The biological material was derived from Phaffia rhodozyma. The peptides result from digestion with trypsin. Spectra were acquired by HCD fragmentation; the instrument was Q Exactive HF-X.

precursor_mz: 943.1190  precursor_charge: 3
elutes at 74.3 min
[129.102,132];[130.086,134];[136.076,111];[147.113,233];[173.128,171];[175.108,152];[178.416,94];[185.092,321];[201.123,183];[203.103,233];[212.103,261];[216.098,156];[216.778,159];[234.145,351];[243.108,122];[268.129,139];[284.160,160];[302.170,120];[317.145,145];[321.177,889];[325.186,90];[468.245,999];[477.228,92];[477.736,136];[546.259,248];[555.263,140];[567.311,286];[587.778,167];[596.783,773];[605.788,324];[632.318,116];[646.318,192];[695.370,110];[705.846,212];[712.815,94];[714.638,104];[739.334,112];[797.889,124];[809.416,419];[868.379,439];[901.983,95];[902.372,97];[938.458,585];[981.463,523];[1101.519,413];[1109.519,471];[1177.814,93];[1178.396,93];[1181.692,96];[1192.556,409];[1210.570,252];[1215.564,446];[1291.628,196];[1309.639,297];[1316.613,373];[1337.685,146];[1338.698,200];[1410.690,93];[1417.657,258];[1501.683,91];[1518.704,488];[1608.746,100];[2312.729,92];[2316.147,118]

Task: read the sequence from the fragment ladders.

From precursor m/z 943.1190 and charge 3+, the neutral mass comes to 2826.335 Da.

y ions, from the C-terminus, starting at water plus a proton (19.018):
y1 147.113: +128.095 = K
y2 234.145: +87.032 = S
y3 321.177: +87.032 = S
y4 468.245: +147.068 = F
y5 567.311: +99.066 = V
y6 695.370: +128.059 = Q
y7 809.416: +114.046 = N
y8 938.458: +129.042 = E
y9 1101.519: +163.061 = Y
y10 1215.564: +114.045 = N
y11 1316.613: +101.049 = T
y12 1417.657: +101.044 = T
y13 1518.704: +101.047 = T
Final y -> MH+: 1308.64 = an unresolved gap

The b series goes from the N-terminus, and its starting value is a proton (1.007):
b2 203.103: +202.096 = a gap that may be A + M, or T + T (this step gives no order)
b3 317.145: +114.042 = N
b(n) 739.334: +422.189 = an unresolved gap
b(n) 868.379: +129.045 = E
b(n) 981.463: +113.084 = L/I
b(n) 1109.519: +128.056 = Q
b(n) 1210.570: +101.051 = T
b(n) 1309.639: +99.069 = V
b(n) 1410.690: +101.051 = T

From these steps alone: <202.096>N<422.189>ELQTVTTTNYENQVFSSK. I and L are not distinguished.

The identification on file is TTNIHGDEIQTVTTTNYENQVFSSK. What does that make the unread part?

TT weighs 202.095, for the gap of 202.096.
IHGD weighs 422.191, for the gap of 422.189.
Calculated mass 2826.331 Da; observed 2826.335 Da.

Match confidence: 0.99
Fragment matches: {"129.102": "y(1)-H2O", "130.086": "y(1)-NH3", "136.076": "Y immonium", "147.113": "y(1)", "173.128": "internal-TV-CO", "175.108": "a(2)", "185.092": "b(2)-H2O", "201.123": "internal-TV", "203.103": "b(2)", "216.098": "internal-TN", "234.145": "y(2)", "243.108": "internal-NQ", "284.160": "y(5)²⁺", "302.170": "internal-TVT", "317.145": "b(3)", "321.177": "y(3)", "468.245": "y(4)", "546.259": "b(10)-H2O²⁺", "555.263": "b(10)²⁺", "567.311": "y(5)", "596.783": "b(11)-H2O²⁺", "605.788": "b(11)²⁺", "646.318": "b(12)-H2O²⁺", "695.370": "y(6)", "705.846": "b(13)²⁺", "739.334": "b(7)", "797.889": "b(15)-H2O²⁺", "809.416": "y(7)", "868.379": "b(8)", "938.458": "y(8)", "981.463": "b(9)", "1101.519": "y(9)", "1109.519": "b(10)", "1192.556": "b(11)-H2O", "1210.570": "b(11)", "1215.564": "y(10)", "1291.628": "b(12)-H2O", "1309.639": "b(12)", "1316.613": "y(11)", "1410.690": "b(13)", "1417.657": "y(12)", "1501.683": "y(13)-NH3", "1518.704": "y(13)"}